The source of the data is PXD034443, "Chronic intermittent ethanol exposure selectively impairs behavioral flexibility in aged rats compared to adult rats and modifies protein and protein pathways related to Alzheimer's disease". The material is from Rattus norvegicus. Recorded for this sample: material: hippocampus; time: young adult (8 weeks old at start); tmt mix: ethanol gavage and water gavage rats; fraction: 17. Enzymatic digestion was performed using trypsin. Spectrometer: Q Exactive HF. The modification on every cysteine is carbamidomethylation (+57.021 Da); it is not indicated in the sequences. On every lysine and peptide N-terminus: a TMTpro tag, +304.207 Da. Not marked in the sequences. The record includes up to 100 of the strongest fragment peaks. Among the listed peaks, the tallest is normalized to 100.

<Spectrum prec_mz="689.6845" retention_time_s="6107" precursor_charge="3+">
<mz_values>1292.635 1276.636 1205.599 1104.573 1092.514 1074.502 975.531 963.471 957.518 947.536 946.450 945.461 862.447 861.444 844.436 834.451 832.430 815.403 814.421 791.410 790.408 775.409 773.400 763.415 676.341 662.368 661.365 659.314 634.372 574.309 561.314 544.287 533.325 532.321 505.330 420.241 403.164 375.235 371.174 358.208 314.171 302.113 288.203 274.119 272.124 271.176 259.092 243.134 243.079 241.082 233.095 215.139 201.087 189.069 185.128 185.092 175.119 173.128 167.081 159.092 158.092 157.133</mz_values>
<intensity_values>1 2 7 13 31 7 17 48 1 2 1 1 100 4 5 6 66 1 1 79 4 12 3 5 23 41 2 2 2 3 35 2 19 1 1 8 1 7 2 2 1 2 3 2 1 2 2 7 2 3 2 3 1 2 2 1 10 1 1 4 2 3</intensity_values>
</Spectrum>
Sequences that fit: {"DLEEALEMGVDWSLR": "99%"}
Mods: only the fixed ones
Calculated mass: 2066.0315 Da
Error: +0.1 ppm
Share of listed intensity explained: 96%
Cleavages seen: 14 of 14
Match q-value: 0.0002
Source protein: RNA-splicing ligase RtcB homolog (Rtcb, Q6AYT3)
Position in protein: 167-181
Species: Rattus norvegicus
Neutral mass: 2066.032 Da
Identified fragments: 157.133 (int. AL-CO), 158.092 (y1-NH3), 159.092 (imm W), 175.119 (y1), 185.128 (int. AL), 189.069 (int. MG), 201.087 (int. EA), 215.139 (int. LE-CO), 241.082 (int. EE-H2O), 243.134 (int. LE), 259.092 (int. EE), 271.176 (y2-NH3), 272.124 (int. GVD), 274.119 (int. WS), 288.203 (y2), 302.113 (int. DW), 314.171 (int. EAL), 358.208 (y3-NH3), 375.235 (y3), 403.164 (int. MGVD), 420.241 (b1), 505.330 (a2), 533.325 (b2), 544.287 (y4-NH3), 561.314 (y4), 634.372 (a3), 659.314 (y5-NH3), 662.368 (b3), 676.341 (y5), 763.415 (a4), 773.400 (b4-H2O), 775.409 (y6), 791.410 (b4), 814.421 (y7-H2O), 815.403 (y7-NH3), 832.430 (y7), 834.451 (a5), 844.436 (b5-H2O), 862.447 (b5), 945.461 (y8-H2O), 946.450 (y8-NH3), 947.536 (a6), 957.518 (b6-H2O), 963.471 (y8), 975.531 (b6), 1074.502 (y9-H2O), 1092.514 (y9), 1104.573 (b7), 1205.599 (y10), 1276.636 (y11), 1292.635 (b9)